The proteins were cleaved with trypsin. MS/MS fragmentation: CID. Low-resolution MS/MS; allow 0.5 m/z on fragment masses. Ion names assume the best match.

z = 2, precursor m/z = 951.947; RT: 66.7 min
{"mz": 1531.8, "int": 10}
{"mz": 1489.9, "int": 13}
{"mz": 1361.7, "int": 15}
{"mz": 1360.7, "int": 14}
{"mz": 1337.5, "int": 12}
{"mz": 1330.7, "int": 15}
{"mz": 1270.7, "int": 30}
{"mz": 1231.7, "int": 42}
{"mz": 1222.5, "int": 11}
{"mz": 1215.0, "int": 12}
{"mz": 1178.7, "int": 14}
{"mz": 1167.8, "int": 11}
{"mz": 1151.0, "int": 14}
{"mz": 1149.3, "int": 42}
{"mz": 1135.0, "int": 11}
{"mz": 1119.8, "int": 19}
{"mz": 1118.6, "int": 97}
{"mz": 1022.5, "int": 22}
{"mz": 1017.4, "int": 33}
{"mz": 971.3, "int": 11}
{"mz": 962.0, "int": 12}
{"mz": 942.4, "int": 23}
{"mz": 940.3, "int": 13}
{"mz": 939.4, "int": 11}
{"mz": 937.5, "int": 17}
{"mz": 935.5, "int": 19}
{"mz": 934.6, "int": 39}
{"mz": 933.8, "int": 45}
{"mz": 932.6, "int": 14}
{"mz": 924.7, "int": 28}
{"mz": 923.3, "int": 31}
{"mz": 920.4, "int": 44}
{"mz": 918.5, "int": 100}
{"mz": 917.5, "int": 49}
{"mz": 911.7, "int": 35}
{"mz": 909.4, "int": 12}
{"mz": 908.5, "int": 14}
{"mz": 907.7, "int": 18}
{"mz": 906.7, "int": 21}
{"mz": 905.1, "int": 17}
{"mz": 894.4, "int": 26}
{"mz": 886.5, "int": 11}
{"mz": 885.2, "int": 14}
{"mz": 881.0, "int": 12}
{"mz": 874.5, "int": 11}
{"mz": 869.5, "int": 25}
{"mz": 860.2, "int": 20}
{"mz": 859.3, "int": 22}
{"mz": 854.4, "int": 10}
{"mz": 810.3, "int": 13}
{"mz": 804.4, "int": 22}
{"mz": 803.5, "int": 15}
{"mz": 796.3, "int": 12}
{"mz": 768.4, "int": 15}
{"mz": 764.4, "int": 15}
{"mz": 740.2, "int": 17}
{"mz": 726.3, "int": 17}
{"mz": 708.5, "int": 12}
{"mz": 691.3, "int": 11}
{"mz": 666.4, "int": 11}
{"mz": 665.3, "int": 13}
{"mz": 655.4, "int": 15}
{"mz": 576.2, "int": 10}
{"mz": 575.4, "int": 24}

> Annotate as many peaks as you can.
575.4 is y5 | 803.5 is y7 | 918.5 is y8 | 1017.4 is y9 | 1118.6 is y10 | 1231.7 is y11 | 1360.7 is y12 | 1489.9 is y13 | 886.5 is b8 | 655.4 is b6-NH3 | 768.4 is b7-NH3 | 869.5 is b8-NH3 | 576.2 is y5 13C | 1119.8 is y10 13C

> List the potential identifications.
IENGEEITVDLDLDDGR
ID confidence: 99%

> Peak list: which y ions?
y5, y7, y8, y9, y10, y11, y12 and y13.

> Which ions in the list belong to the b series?
b8.

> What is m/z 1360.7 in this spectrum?
The ion y12 gives the peak at m/z 1360.7; it corresponds to the last 12 residues (EITVDLDLDDGR), charge 1+.

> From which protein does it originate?
DUF1292 domain-containing protein (SAMN02745229_01070, A0A1M5WM32, Butyrivibrio fibrisolvens), residues 14 to 30.